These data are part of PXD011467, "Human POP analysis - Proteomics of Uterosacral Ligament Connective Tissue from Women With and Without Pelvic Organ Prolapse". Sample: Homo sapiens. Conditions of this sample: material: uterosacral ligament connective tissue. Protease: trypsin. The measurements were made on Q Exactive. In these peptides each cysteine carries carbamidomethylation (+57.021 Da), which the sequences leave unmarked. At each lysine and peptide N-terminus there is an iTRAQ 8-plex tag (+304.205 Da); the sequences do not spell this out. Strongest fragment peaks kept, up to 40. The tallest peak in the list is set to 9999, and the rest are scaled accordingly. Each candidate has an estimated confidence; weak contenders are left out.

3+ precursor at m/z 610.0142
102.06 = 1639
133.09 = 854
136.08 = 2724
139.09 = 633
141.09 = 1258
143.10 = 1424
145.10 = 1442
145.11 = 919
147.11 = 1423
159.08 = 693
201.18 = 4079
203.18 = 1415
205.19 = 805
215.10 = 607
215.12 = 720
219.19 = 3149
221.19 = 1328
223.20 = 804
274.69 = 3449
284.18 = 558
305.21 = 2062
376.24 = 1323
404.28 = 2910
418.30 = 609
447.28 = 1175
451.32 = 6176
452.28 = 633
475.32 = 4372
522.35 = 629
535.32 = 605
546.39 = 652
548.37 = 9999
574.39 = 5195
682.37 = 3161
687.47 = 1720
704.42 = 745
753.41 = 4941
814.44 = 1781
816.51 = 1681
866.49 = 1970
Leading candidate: FTEAIVDAEPK [99%]
Modified residues: only the fixed ones; Formula: C69[13C]14H134N18[15N]2O25; Share of listed intensity explained: 42%; Bonds covered: 6 of 10; Organism: Homo sapiens; Precursor neutral mass: 1827.021 Da; Stretches of unproven order: T2-E3, V6-E9
Ions assigned:
102.06 = 1639 Imm-E
133.09 = 854 ?
136.08 = 2724 ?
139.09 = 633 ?
141.09 = 1258 ?
143.10 = 1424 ?
145.10 = 1442 ?
145.11 = 919 ?
147.11 = 1423 ?
159.08 = 693 ?
201.18 = 4079 ?
203.18 = 1415 ?
205.19 = 805 ?
215.10 = 607 ?
215.12 = 720 ?
219.19 = 3149 ?
221.19 = 1328 ?
223.20 = 804 ?
274.69 = 3449 y2^2+
284.18 = 558 ?
305.21 = 2062 tag ion
376.24 = 1323 ?
404.28 = 2910 ?
418.30 = 609 ?
447.28 = 1175 ?
451.32 = 6176 y1
452.28 = 633 b1
475.32 = 4372 ?
522.35 = 629 ?
535.32 = 605 b2-H2O
546.39 = 652 ?
548.37 = 9999 y2
574.39 = 5195 ?
682.37 = 3161 b3
687.47 = 1720 ?
704.42 = 745 ?
753.41 = 4941 b4
814.44 = 1781 ?
816.51 = 1681 ?
866.49 = 1970 b5